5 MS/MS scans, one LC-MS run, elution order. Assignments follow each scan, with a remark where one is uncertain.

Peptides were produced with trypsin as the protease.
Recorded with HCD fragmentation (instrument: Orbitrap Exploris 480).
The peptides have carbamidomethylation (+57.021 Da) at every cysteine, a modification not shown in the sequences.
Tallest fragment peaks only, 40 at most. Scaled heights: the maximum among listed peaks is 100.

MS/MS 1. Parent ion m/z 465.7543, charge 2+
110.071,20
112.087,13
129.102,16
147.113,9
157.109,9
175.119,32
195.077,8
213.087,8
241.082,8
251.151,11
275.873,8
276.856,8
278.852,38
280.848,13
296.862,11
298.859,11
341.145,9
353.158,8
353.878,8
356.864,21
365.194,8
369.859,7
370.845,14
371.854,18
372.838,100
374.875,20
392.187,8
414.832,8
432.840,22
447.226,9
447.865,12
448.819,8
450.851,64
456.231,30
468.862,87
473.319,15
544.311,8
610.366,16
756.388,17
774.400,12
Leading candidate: RHIHPDR (0.40)
Labelled peaks:
mz,ion
175.119,y1
110.071,Imm-H
756.388,b6
112.087,Imm-R-NH3
774.400,y6
157.109,y1-H2O
544.311,b4

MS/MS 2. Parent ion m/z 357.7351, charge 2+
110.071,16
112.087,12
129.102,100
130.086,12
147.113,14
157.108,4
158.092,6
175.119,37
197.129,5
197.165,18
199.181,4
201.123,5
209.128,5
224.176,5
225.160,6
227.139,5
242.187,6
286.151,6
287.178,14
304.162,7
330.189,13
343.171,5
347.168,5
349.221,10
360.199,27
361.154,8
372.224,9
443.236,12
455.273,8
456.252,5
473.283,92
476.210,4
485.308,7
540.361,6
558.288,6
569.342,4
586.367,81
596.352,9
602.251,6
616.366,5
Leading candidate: KLAVAGR (0.60)
Labelled peaks:
mz,ion
473.283,y5
586.367,y6
175.119,y1
112.087,Imm-R-NH3
349.221,precursor-NH3++
158.092,y1-NH3
225.160,b2-NH3
242.187,b2
286.151,y3-NH3
456.252,y5-NH3
224.176,b2-H2O
157.108,y1-H2O
569.342,y6-NH3

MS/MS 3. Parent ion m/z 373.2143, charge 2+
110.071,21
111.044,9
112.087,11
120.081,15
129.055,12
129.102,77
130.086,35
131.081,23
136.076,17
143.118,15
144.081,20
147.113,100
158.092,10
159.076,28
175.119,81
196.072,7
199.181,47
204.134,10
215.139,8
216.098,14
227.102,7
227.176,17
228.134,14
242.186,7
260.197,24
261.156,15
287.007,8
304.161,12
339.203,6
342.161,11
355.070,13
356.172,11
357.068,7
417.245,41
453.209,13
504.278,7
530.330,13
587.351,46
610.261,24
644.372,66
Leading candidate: TGGIIER (0.98)
Formula: C31H56N10O11
Matched intensity: 39%
Order not shown by the fragments: none
Labelled peaks:
mz,ion
175.119,y1
644.372,y6
587.351,y5
417.245,y3
159.076,b2
131.081,a2
228.134,internal-GGI
216.098,b3
530.330,y4
304.161,y2
112.087,Imm-R-NH3
158.092,y1-NH3

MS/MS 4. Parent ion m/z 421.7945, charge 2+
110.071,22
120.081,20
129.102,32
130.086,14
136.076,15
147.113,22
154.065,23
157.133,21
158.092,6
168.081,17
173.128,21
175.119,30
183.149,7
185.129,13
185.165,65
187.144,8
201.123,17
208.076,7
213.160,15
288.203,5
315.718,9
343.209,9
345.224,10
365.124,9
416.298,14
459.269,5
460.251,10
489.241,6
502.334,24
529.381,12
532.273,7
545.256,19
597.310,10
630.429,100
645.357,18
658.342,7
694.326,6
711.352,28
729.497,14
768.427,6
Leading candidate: LVTIIRK (0.90)
Formula: C39H75N11O9
Matched intensity: 42%
Order not shown by the fragments: I5-R6
Labelled peaks:
mz,ion
630.429,y5
185.165,a2
129.102,y1-H2O
147.113,y1
213.160,b2
130.086,y1-NH3
416.298,y3
729.497,y6
529.381,y4
315.718,y5++

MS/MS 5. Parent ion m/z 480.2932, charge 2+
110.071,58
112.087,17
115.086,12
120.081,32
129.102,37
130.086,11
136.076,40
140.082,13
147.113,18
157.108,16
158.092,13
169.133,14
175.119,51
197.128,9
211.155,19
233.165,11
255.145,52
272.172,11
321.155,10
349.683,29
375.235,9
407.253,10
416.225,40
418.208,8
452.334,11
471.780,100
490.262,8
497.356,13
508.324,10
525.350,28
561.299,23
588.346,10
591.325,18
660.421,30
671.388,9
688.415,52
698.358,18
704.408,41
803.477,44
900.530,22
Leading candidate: RLGVPVYR (0.45); alternatively RLGVVPYR (0.20)
These differ by one swap of neighbours.
Labelled peaks for the leading candidate:
mz,ion
471.780,precursor-NH3++
175.119,y1
803.477,y7
136.076,Imm-Y
112.087,Imm-R-NH3
157.108,y1-H2O
158.092,y1-NH3
321.155,y2-NH3